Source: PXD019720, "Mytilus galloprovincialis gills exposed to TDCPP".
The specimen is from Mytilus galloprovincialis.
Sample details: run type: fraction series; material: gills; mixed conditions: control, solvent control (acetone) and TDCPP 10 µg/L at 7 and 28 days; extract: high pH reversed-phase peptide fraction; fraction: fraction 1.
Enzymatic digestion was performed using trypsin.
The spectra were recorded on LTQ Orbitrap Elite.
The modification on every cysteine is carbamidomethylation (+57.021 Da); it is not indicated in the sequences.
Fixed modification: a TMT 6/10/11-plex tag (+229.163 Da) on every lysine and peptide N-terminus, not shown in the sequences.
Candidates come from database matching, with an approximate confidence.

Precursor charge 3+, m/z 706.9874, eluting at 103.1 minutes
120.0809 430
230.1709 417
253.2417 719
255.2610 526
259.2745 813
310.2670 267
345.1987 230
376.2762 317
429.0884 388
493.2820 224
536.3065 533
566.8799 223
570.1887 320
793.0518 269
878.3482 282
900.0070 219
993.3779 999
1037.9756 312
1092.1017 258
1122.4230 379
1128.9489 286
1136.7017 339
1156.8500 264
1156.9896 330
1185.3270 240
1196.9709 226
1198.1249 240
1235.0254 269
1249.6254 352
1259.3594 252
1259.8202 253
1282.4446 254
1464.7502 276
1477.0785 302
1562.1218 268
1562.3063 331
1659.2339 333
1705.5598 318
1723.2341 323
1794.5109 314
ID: DCNDGSDETFNVCK [0.90]
PTMs: only the fixed ones; Molecular formula: C80[13C]8H137N21[15N]2O33S2; Precursor error: +0.2 ppm; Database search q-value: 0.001; Protein match: Uncharacterized protein (MGAL_10B089013, A0A8B6DC65); Protein positions: 181-194; Protein's organism: Mytilus galloprovincialis; Neutral mass: 2117.940 Da; Stretches of unproven order: C2-S6, T9-V12
Fragment annotation: 120.0809 F immonium | 230.1709 whole tag | 345.1987 b1 | 376.2762 y1 | 536.3065 y2 | 878.3482 b6 | 993.3779 b7 | 1122.4230 b8